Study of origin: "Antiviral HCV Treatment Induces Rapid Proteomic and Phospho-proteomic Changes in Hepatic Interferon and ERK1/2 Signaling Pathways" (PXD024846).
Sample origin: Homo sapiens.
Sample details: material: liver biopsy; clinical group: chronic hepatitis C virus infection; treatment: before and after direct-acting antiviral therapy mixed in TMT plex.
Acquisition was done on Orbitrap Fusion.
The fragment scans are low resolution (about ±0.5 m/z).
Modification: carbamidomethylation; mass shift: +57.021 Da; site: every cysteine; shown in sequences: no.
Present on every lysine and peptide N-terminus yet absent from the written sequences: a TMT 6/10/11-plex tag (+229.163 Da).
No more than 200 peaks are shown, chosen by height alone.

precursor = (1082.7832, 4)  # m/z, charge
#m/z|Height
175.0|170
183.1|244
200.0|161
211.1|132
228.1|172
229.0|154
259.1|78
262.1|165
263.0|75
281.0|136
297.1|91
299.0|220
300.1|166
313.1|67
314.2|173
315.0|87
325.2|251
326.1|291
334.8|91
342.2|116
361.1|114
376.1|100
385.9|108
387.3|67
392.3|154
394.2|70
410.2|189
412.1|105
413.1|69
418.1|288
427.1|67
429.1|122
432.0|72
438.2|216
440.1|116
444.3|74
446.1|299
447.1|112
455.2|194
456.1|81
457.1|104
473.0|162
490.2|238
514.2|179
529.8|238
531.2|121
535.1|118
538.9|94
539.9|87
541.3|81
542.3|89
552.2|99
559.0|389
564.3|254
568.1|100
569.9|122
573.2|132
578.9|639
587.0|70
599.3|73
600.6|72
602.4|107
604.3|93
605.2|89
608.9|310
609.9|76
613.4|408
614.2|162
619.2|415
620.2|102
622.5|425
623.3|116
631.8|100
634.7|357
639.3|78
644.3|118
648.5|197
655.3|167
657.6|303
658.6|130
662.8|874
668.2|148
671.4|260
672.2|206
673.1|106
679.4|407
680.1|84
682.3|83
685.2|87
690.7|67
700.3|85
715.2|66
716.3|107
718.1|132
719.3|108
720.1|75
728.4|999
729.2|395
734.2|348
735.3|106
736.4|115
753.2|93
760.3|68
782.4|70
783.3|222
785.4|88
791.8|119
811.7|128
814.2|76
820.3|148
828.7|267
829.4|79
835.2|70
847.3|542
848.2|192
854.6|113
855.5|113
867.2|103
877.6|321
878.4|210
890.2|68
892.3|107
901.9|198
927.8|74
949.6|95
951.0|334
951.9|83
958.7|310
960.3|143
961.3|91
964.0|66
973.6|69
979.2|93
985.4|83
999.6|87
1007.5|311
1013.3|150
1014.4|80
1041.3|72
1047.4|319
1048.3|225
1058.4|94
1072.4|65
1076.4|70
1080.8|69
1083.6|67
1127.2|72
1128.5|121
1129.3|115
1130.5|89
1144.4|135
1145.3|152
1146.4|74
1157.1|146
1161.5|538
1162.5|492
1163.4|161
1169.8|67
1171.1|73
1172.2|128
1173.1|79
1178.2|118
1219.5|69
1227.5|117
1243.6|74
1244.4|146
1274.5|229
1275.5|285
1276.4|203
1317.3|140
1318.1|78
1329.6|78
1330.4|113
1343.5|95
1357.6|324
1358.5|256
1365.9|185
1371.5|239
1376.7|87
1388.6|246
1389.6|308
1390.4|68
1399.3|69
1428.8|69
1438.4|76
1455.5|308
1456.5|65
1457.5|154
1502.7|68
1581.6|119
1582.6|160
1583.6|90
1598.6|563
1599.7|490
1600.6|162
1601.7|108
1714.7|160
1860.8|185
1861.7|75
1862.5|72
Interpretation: RVNS(+79.97)DCDSVLPSNFLLGGNIFDPLNLNSLLDEEVSR [0.98]
Precursor mass error: +0.1 ppm
Intensity explained: 38%
Bond coverage: 23 of 35
From protein: 7SK snRNA methylphosphate capping enzyme (MEPCE, Q7L2J0)
Taxon: Homo sapiens
Measured neutral mass: 4327.104 Da
Residues whose order the peaks leave open: R1-N3, S4-C6, S8-L10, P11-S12, L16-N19, F21-D22, P23-L24
Peak annotations: 175.0 is y(1), 262.1 is y(2), 361.1 is y(3), 490.2 is y(4), 619.2 is y(5), 734.2 is y(6), 847.3 is y(7), 960.3 is y(8), 1047.4 is y(9), 1161.5 is y(10), 1274.5 is y(11), 1388.6 is y(12), 1598.6 is y(14), 1860.8 is y(16), 599.3 is b(3), 1041.3 is b(6), 578.9 is b(7)^2+, 1455.5 is b(10), 728.4 is b(10)^2+, 820.3 is b(12)^2+, 877.6 is b(13)^2+, 951.0 is b(14)^2+, 1007.5 is b(15)^2+, 1178.2 is b(19)^2+, 1144.4 is y(10)-NH3, 334.8 is b(4)-H3PO4^2+, 783.3 is b(5)-H3PO4, 392.3 is b(5)-H3PO4^2+, 529.8 is b(7)-H3PO4^2+, 573.2 is b(8)-H3PO4^2+, 1357.6 is b(10)-H3PO4, 679.4 is b(10)-H3PO4^2+, 901.9 is b(14)-H3PO4^2+, 958.7 is b(15)-H3PO4^2+, 1013.3 is a(6), 622.5 is b(8)^2+ or b(9)-H3PO4^2+, 620.2 is y(5) isotope, 735.3 is y(6) isotope, 848.2 is y(7) isotope, 961.3 is y(8) isotope, 1048.3 is y(9) isotope, 1162.5 is y(10) isotope, 1358.5 is b(10)-H3PO4 isotope, 1456.5 is b(10) isotope, 1599.7 is y(14) isotope, 1861.7 is y(16) isotope